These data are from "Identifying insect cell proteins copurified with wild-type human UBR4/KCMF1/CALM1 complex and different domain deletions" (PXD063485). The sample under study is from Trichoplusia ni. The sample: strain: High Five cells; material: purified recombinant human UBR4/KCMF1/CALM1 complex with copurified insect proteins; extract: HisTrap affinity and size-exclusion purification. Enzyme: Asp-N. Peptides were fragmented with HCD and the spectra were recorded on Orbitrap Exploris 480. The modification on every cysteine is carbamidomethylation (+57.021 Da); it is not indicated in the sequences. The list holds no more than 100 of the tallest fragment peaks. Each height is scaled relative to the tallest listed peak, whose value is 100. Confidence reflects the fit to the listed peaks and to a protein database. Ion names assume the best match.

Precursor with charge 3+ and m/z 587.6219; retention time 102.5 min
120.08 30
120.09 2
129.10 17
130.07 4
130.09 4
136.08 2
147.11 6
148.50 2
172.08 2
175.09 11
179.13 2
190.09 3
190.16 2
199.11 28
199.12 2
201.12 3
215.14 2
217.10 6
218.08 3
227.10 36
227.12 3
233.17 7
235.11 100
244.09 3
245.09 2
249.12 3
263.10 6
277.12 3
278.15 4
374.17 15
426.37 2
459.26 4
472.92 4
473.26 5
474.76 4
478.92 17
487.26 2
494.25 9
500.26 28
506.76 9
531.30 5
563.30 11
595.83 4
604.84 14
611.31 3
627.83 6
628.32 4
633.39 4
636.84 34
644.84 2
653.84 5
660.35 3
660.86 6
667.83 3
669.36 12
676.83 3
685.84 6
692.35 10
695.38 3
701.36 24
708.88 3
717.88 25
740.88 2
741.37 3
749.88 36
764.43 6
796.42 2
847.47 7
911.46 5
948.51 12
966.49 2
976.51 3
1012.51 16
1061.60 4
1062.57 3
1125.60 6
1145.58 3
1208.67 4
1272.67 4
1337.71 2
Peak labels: imm(F) (120.08), y(1)-H2O+ (129.10), y(1)-NH3+ (130.09), y(1)+ (147.11), internal PE-CO (199.11), internal LT (215.14), internal PE (227.10), a(2)+ (235.11), b(2)-H2O+ (245.09), internal EF-CO (249.12), b(2)+ (263.10), internal EF (277.12), y(2)+ (278.15), internal FPE (374.17), y(8)-CH4SO++ (474.76), internal PEFL (487.26), y(12)+++ (500.26), y(8)++ (506.76), y(9)-CH4SO++ (531.30), y(9)++ (563.30), y(10)-CH4SO++ (604.84), y(10)-H2O++ (627.83), y(10)-NH3++ (628.32), y(5)+ (633.39), y(10)++ (636.84), y(11)-CH4SO++ (669.36), y(11)-H2O++ (692.35), y(11)++ (701.36), y(12)-CH4SO++ (717.88), y(12)-H2O++ (740.88), y(12)-NH3++ (741.37), y(12)++ (749.88), y(6)+ (764.43), y(7)-CH4SO+ (847.47), y(7)+ (911.46), y(8)-CH4SO+ (948.51), y(8)+ (1012.51), y(9)-CH4SO+ (1061.60), y(9)+ (1125.60), y(10)-CH4SO+ (1208.67), y(10)+ (1272.67), y(11)-CH4SO+ (1337.71)
Putative peptide: DFPEFLTM(ox)MARKMK, strong
Molecular formula: C78H125N19O21S3 | Calculated monoisotopic mass: 1759.8460 Da | Error: -1.2 ppm | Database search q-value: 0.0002 | Species: Trichoplusia ni | Observed mass: 1759.844 Da